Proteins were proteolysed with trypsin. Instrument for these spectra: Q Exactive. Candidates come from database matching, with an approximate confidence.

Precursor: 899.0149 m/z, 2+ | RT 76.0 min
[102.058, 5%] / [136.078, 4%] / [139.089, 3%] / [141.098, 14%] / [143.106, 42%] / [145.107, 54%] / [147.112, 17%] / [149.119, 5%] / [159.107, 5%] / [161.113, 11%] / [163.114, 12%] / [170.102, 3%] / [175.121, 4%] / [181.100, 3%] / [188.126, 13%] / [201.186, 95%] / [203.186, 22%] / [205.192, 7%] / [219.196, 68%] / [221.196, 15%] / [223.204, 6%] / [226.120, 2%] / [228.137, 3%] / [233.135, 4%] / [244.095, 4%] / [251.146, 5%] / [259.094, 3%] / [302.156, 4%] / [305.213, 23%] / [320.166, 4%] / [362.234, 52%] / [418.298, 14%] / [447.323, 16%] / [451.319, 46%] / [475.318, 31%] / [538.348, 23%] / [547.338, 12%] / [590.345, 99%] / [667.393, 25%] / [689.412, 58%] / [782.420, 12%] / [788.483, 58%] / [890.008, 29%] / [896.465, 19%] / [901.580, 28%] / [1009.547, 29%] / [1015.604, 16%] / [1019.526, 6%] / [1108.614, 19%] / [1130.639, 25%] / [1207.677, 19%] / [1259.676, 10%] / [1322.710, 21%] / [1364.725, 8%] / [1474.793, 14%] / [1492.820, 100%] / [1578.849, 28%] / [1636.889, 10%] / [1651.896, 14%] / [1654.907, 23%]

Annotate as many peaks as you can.
451.319 (y1 +K(itraq8)); 538.348 (y2 +S); 667.393 (y3 +E); 782.420 (y4 +D); 896.465 (y5 +N); 1009.547 (y6 +L); 1108.614 (y7 +V); 1207.677 (y8 +V); 1322.710 (y9 +D); 362.234 (b1 +(itraq8)-G); 475.318 (b2 +I); 590.345 (b3 +D); 689.412 (b4 +V); 788.483 (b5 +V); 1015.604 (b7 +LN); 1130.639 (b8 +D); 1259.676 (b9 +E); 447.323 (a2); 890.008 (precursor-H2O^2); 305.213 (intact tag)

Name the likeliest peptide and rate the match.
* (itraq8)-GIDVVLNDESK(itraq8): secure, 99%

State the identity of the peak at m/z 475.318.
The ion b2 gives the peak at m/z 475.318; it corresponds to the first 2 residues (GI), charge 1+.

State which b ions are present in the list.
b1, b2, b3, b4, b5, b7, b8 and b9.

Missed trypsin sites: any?
Missed sites: 0.

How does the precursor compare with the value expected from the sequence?
Referenced to the computed m/z of 899.0143, the error is +0.6 ppm.